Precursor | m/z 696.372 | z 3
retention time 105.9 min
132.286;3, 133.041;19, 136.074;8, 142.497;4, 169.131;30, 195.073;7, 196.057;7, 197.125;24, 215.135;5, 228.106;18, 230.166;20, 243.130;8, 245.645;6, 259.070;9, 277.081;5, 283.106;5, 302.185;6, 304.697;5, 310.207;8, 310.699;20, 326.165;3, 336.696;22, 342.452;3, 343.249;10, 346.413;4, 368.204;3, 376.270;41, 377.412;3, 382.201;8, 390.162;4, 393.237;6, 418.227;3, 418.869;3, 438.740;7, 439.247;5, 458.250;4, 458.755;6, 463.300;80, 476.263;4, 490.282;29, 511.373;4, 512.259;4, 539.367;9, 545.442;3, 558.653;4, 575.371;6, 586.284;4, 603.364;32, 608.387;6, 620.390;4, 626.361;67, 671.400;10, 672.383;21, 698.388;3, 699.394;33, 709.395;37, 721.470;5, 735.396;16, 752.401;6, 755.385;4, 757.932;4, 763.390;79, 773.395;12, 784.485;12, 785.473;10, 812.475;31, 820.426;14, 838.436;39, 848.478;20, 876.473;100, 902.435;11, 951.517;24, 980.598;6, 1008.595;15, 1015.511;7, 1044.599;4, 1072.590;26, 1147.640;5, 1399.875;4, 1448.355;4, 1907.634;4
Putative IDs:
1) (tmt)-LM(ox)LC(cam)LPVLEM(ox)YSK(tmt), probability 0.99
PTMs: a TMT 6/10/11-plex tag on the N-terminus, oxidation on M2, carbamidomethylation on C4, oxidation on M10 and a TMT 6/10/11-plex tag on K13
Elemental formula: C88[13C]8H161N17[15N]2O25S3
Calculated mass: 2086.1282 Da
Bond coverage: 11 of 12
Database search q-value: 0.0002
Source protein: Exocyst complex component 6B (Exoc6b, A6H5Z3)
Protein positions: 133-145
Annotation: 133.041 -> C(cam) immonium, 136.074 -> Y immonium, 169.131 -> internal PV-CO, 197.125 -> internal PV, 215.135 -> internal LE-CO, 230.166 -> cleaved tag, 243.130 -> internal LE, 259.070 -> internal EM(ox)-H2O, 277.081 -> internal EM(ox), 310.207 -> internal LPV, 343.249 -> b1, 376.270 -> y1, 390.162 -> internal LEM(ox), 439.247 -> internal PVLE, 463.300 -> y2, 490.282 -> b2, 539.367 -> b3-CH4SO, 575.371 -> a3, 586.284 -> internal PVLEM(ox), 603.364 -> b3, 626.361 -> y3, 699.394 -> b4-CH4SO, 709.395 -> y4-CH4SO, 735.396 -> a4, 755.385 -> y4-H2O, 763.390 -> b4, 773.395 -> y4, 812.475 -> b5-CH4SO, 838.436 -> y5-CH4SO, 848.478 -> a5, 876.473 -> b5, 902.435 -> y5, 951.517 -> y6-CH4SO, 1008.595 -> b7-CH4SO, 1015.511 -> y6, 1044.599 -> a7, 1072.590 -> b7, 1147.640 -> y8-CH4SO

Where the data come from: Taxon: Mus musculus. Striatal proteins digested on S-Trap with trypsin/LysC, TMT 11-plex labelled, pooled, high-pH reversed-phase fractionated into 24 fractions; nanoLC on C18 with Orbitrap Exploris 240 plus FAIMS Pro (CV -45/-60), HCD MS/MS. Conditions of this sample: run type: fraction series; material: striatum; mixed conditions: vehicle + L-dopa and sitagliptin + L-dopa; fraction: fraction 03. Digest: trypsin. Acquisition details: instrument Orbitrap Exploris 240, fragmentation HCD.